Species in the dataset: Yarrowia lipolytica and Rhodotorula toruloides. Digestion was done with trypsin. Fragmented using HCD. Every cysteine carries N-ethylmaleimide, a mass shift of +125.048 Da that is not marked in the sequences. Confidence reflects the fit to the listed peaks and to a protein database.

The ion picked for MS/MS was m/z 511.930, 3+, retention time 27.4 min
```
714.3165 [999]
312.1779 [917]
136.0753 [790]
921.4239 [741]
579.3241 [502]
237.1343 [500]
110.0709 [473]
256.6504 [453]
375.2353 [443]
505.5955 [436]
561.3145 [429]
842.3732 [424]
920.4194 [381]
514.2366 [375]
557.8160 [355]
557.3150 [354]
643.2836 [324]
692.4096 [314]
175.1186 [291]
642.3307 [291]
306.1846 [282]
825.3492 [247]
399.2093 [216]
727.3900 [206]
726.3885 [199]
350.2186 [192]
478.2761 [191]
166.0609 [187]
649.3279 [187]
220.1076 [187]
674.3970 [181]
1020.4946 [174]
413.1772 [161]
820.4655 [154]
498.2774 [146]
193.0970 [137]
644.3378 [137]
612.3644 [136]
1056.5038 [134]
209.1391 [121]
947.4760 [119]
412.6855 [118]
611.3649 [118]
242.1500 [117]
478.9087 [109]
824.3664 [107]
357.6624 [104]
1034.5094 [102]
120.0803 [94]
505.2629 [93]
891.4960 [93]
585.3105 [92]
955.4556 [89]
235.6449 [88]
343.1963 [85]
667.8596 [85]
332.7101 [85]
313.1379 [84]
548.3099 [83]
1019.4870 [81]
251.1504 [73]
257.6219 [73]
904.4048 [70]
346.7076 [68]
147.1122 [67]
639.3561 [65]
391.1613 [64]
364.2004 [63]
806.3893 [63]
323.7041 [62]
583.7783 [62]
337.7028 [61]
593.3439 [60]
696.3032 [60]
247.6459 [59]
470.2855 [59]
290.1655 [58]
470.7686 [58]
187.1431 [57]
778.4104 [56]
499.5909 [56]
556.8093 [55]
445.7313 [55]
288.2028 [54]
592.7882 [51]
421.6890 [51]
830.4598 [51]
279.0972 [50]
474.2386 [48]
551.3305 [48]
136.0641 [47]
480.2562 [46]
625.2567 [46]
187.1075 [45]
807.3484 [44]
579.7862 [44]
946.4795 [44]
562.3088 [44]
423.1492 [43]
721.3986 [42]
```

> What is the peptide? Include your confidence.
VHLQTLQAESDHR - 0.99

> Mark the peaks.
y6 = 714.3165, y2 = 312.1779, b5 = 579.3241, b2 = 237.1343, imm(H) = 110.0709, b5-H2O = 561.3145, y7 = 842.3732, y4 = 514.2366, y5 = 643.2836, b6 = 692.4096, y1 = 175.1186, y7-NH3 = 825.3492, b3 = 350.2186, b4 = 478.2761, y11++ = 649.3279, b6-H2O = 674.3970, y7-NH3++ = 413.1772, b7 = 820.4655, y9 = 1056.5038, a2 = 209.1391, y7-H2O++ = 412.6855, int. LQ = 242.1500, y12+++ = 478.9087, y7-H2O = 824.3664, y6++ = 357.6624, b8 = 891.4960, y8 = 955.4556, int. LQT = 343.1963, y5-H2O++ = 313.1379, int. HL = 251.1504, y4++ = 257.6219, b6++ = 346.7076, y10-H2O++ = 583.7783, b6-H2O++ = 337.7028, y6-H2O = 696.3032, b5++ = 290.1655, y10++ = 592.7882, y7++ = 421.6890, a5 = 551.3305, int. HLQT = 480.2562
Looks chimeric with: RQNVSGYDVHSLR/3 at m/z 510.93, with y2 = 288.2028, y3 = 375.2353, b3 = 399.2093, b4 = 498.2774, b5 = 585.3105, y5 = 611.3649, b6 = 642.3307, y6 = 726.3885, b8 = 920.4194, y8 = 946.4795, b9 = 1019.4870